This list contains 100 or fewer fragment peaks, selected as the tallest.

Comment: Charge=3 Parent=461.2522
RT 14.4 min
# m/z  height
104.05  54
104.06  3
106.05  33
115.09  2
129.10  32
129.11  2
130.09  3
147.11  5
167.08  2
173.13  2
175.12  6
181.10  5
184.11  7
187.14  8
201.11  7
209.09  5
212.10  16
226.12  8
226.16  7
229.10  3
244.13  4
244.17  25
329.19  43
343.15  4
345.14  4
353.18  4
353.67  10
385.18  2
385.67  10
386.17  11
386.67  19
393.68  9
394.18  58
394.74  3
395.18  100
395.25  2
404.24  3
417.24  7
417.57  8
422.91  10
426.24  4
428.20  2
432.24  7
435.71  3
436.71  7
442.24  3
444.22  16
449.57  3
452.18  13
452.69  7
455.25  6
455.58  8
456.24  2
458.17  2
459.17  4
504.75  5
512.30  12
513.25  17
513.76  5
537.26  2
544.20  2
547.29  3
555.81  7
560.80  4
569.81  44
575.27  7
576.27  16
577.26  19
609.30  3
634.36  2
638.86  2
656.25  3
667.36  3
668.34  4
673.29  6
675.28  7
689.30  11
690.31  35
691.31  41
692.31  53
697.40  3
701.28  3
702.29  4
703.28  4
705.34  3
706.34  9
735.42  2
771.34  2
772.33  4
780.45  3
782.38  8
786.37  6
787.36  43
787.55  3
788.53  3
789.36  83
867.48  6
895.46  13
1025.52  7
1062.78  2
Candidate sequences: {"DKDGRLPENLPK": "probable, 90%"}
Modifications: none
Calculated mass: 1380.7361 Da
Precursor error: -1.0 ppm
Share of listed intensity explained: 18%
Precursor neutral mass: 1380.735 Da
Peak identities: 129.10 -> y1-H2O, 129.11 -> R immonium, 130.09 -> y1-NH3, 147.11 -> y1, 226.12 -> b2-H2O, 226.16 -> y2-H2O, 244.13 -> b2, 244.17 -> y2, 422.91 -> y11³⁺, 455.25 -> precursor-H2O³⁺, 455.58 -> precursor-NH3³⁺, 456.24 -> b8²⁺, 504.75 -> b9-NH3²⁺, 512.30 -> y9²⁺, 513.25 -> b9²⁺, 560.80 -> b10-H2O²⁺, 569.81 -> y10²⁺, 667.36 -> b6-H2O, 668.34 -> b6-NH3, 697.40 -> y6, 1025.52 -> b9

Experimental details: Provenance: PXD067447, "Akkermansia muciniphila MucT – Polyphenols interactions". Taxonomy: Akkermansia muciniphila ATCC BAA-835. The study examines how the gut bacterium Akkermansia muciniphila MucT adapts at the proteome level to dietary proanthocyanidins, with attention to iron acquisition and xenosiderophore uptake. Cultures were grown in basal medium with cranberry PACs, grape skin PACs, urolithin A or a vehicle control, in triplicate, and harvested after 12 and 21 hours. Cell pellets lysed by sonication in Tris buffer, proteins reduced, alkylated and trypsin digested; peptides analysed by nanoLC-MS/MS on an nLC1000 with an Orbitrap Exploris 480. Sample details: strain: MucT (ATCC BAA-835); material: cells; medium: basal medium; treatment: vehicle control; time: 21 h. Protein digestion was performed with trypsin. Instrument = Orbitrap Exploris 480; fragmentation = HCD.